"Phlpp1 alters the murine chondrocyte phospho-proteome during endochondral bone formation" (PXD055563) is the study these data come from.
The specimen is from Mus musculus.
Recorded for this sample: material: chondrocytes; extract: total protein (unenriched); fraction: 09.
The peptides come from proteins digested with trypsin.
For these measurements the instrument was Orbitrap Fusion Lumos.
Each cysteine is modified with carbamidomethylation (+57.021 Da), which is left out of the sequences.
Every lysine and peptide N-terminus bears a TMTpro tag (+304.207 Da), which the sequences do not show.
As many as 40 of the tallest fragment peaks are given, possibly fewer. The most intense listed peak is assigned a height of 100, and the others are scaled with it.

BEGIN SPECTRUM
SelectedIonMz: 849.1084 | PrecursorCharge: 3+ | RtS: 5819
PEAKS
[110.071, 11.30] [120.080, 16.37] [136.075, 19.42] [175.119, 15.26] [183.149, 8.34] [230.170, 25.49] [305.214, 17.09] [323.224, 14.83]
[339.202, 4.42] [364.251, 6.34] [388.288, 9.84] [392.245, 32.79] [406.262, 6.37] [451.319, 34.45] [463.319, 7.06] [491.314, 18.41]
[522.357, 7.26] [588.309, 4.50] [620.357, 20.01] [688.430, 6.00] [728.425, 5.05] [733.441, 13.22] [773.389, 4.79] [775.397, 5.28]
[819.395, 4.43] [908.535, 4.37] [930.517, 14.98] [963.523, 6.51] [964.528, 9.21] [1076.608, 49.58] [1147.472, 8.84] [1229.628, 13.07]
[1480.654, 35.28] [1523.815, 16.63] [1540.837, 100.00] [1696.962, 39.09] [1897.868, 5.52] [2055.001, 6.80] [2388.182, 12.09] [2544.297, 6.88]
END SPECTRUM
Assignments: 451.319 = y1; 908.535 = y6; 1229.628 = y9; 2055.001 = y16; 392.245 = b1; 491.314 = b2; 364.251 = a1; 463.319 = a2; 120.080 = immonium F; 136.075 = immonium Y; 305.214 = intact tag
Candidate: SVPMSTVFYPSDGVATEK and a sodium ion in place of a proton (+21.982 Da), position not fixed by the fragments
Estimated probability: 40%
Close rivals: other, probability 60%